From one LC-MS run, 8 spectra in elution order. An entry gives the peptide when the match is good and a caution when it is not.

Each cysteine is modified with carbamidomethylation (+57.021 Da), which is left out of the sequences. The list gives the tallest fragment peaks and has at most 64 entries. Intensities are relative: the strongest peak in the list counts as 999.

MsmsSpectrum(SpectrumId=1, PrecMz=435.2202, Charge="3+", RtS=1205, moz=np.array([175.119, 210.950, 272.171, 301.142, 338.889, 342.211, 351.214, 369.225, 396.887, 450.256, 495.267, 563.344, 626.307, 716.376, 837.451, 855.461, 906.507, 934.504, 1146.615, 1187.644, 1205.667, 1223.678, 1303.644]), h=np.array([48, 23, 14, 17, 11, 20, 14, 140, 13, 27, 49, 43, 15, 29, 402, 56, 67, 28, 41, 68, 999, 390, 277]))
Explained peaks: y1 (175.119); y2 (272.171); y3 (369.225); y3-18 (351.214); y5-98 (495.267); y6-98 (626.307); b4-17 (450.256); b5-17 (563.344); b8-98 (837.451); b9-98 (934.504); p (1303.644)
Leading candidate: RRPGLMGS(+79.97)PPR, high, 99%

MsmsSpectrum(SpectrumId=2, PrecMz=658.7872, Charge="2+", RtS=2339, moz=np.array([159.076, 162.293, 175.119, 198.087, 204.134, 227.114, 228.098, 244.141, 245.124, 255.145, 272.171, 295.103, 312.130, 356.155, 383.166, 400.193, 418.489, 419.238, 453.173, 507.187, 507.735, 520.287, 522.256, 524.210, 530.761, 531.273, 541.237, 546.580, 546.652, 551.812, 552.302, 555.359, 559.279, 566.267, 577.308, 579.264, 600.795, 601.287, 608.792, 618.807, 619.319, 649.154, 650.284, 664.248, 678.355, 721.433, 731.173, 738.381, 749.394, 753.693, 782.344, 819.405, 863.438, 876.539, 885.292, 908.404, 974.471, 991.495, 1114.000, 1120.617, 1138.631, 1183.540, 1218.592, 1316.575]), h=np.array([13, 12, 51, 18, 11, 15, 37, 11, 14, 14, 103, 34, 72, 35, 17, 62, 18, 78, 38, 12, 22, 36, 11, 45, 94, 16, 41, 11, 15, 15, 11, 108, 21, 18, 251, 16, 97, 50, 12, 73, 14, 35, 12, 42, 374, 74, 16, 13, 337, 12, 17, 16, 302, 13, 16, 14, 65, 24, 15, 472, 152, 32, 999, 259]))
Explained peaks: y1 (175.119); y2 (272.171); y3 (419.238); y4 (520.287); y5 (577.308); y6 (678.355); y7 (749.394); y8 (863.438); y9 (991.495); b2 (159.076); y2-17 (255.145); y9-17 (974.471); y10-98^2 (530.761); b3-98 (228.098); b4-98 (356.155); b6-98 (541.237)
Leading candidate: TGS(+79.97)QNATGTFPR, high, 99%

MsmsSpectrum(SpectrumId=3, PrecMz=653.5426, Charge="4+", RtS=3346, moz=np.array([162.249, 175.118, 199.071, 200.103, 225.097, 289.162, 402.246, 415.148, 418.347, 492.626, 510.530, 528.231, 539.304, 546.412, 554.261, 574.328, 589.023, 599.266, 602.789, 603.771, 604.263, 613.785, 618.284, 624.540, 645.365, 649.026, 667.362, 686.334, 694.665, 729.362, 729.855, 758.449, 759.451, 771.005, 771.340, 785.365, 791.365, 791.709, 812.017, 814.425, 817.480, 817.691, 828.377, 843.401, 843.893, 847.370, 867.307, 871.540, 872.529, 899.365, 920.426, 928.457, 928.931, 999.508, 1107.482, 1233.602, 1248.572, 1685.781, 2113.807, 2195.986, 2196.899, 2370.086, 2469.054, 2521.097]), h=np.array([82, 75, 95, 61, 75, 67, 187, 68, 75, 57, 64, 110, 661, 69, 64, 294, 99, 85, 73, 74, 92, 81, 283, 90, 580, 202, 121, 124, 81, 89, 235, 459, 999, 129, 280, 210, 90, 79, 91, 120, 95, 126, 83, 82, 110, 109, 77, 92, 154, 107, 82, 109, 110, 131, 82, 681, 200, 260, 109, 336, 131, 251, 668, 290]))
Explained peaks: y1 (175.118); y2 (289.162); y3 (402.246); y4 (539.304); y5 (667.362); y6 (814.425); y7 (928.457); y8 (999.508); y10 (1233.602); y12^2 (729.362); y14 (1685.781); y14^2 (843.401); y19 (2195.986); y20^3 (771.005); y21^4 (603.771); y22 (2469.054); y23^3 (847.370); b3 (200.103); b18^2 (899.365); b10-98 (828.377); y20^3+i (771.340)
Leading candidate: AAGTDGGKTS(+79.97)PMSHSFANFQHLNR, medium, 75% / AAGT(+79.97)DGGKTSPMSHSFANFQHLNR, very low, 15% / AAGTDGGKT(+79.97)SPMSHSFANFQHLNR, very low, 10%

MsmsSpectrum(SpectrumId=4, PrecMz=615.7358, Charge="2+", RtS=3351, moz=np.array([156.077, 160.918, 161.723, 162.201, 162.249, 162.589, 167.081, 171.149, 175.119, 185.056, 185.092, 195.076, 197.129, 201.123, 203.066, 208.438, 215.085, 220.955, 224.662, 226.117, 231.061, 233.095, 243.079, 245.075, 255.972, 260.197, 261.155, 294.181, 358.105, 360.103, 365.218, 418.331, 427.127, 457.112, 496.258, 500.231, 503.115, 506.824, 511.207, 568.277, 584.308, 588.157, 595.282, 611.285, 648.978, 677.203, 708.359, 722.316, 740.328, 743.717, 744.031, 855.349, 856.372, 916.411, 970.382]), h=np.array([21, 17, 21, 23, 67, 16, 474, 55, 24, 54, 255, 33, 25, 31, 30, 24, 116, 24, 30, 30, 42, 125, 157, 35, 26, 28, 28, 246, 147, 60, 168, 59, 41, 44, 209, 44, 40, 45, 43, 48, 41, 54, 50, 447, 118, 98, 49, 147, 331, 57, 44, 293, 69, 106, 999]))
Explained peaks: y2 (294.181); y3 (365.218); y4 (496.258); y5 (611.285); y6 (740.328); y7 (855.349); y8 (970.382); y6-18 (722.316); b2-18 (243.079); b3-18 (358.105); a2 (233.095); int. DD-28 (203.066); int. DD (231.061); int. DE (245.075); int. DDE (360.103)
Leading candidate: EMDDEDMAFK, high, 99%

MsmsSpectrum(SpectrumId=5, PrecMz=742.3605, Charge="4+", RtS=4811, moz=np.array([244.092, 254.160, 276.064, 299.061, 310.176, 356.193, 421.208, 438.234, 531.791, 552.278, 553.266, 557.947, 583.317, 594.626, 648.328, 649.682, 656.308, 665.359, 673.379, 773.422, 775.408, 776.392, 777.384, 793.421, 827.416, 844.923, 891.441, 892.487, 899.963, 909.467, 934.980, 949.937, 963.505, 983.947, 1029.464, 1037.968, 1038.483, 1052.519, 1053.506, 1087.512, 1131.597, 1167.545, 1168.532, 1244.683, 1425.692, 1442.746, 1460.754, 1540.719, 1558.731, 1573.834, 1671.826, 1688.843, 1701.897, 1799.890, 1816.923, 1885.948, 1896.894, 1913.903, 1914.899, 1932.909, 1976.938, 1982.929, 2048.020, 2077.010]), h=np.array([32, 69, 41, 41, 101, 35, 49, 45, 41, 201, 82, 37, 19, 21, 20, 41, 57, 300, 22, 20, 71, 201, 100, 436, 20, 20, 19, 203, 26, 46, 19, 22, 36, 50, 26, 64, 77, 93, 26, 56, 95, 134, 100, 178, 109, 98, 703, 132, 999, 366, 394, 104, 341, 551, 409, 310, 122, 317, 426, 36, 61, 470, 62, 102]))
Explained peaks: y2 (310.176); y3 (438.234); y4 (552.278); y5 (665.359); y6 (793.421); y7 (892.487); y8 (1052.519); y9 (1167.545); b2 (254.160); b5 (583.317); b8 (963.505); b9^2 (531.791); b13 (1558.731); b14 (1671.826); b14^3 (557.947); b15 (1799.890); b16 (1914.899); b17^2 (1037.968); b18^2 (1087.512); y3-17 (421.208); y5-17 (648.328); y6-17 (776.392); b10-98 (1131.597); b11-98 (1244.683); b12-18 (1425.692); b12-98^2 (673.379); b13-98 (1460.754); b13-18 (1540.719); b14-98 (1573.834); b14-18^2 (827.416); b15-98 (1701.897); b15-18^2 (891.441); b16-98 (1816.923); b16-18 (1896.894); b17-98 (1976.938); b17-17^2 (1029.464); int. QD (244.092); int. DC (276.064); int. QLN (356.193)
Leading candidate: RPTVESHRVS(+79.97)ITDLQDCVQLNQYK, fairly high, 90%

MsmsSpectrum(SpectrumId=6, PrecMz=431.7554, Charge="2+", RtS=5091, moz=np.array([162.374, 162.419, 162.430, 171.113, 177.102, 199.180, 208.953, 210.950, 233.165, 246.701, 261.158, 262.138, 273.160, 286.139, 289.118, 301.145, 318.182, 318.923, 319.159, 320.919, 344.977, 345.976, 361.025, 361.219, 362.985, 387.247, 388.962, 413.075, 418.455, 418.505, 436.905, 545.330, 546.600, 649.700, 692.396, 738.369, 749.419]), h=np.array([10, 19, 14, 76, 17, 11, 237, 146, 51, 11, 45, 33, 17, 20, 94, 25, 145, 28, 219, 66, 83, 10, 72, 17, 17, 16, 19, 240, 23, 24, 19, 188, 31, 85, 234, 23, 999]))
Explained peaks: y2 (262.138); y3 (319.159); y5 (545.330); y6 (692.396); y7 (749.419); b2 (171.113); b3 (318.182); int. FL-28 (233.165); int. FL (261.158); int. LGD (286.139)
Leading candidate: LGFLLGDK, high, 98%

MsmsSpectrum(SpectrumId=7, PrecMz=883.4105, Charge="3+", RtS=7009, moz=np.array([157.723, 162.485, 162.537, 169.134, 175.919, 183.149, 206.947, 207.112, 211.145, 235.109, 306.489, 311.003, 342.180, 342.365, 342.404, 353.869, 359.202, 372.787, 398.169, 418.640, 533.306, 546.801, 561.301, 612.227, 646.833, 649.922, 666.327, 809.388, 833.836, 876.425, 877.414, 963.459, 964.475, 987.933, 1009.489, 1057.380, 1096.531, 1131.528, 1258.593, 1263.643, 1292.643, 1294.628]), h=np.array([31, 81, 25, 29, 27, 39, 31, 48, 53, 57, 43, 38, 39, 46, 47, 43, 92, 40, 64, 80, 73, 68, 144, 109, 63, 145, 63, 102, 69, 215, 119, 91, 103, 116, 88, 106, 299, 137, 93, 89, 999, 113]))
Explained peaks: y3 (359.202); y9 (1009.489); y10 (1096.531); y12 (1292.643); y12^2 (646.833); b9 (1057.380); y3-17 (342.180); b12-98 (1258.593); int. LP-28 (183.149); int. LP (211.145)
Leading candidate: KAQS(+79.97)AACMEVSLPVSSLTEGYPSR, medium, 80% / KAQSAACMEVS(+79.97)LPVSSLTEGYPSR, very low, 10%

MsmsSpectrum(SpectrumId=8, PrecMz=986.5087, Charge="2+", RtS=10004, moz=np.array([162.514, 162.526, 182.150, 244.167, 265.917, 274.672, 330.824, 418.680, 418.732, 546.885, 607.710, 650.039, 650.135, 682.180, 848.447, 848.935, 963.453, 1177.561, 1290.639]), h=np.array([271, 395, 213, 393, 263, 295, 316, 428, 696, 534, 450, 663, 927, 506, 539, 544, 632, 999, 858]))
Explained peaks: y2 (244.167); y7 (848.447); y8 (963.453); y10 (1177.561); y11 (1290.639); y15-18^2 (848.935)
Leading candidate: ISGPLDVIDVDWSSLMPK, fairly high, 90%

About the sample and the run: Derived from Carassius carassius. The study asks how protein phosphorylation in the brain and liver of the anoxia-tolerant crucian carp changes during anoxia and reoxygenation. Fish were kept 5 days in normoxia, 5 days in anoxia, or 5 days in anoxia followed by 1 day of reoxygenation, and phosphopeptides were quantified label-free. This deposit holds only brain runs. The sample: material: brain; extract: phosphopeptides (TiO2 enrichment). Digestion of the proteins employed trypsin. Measurements were performed with Q Exactive as the instrument.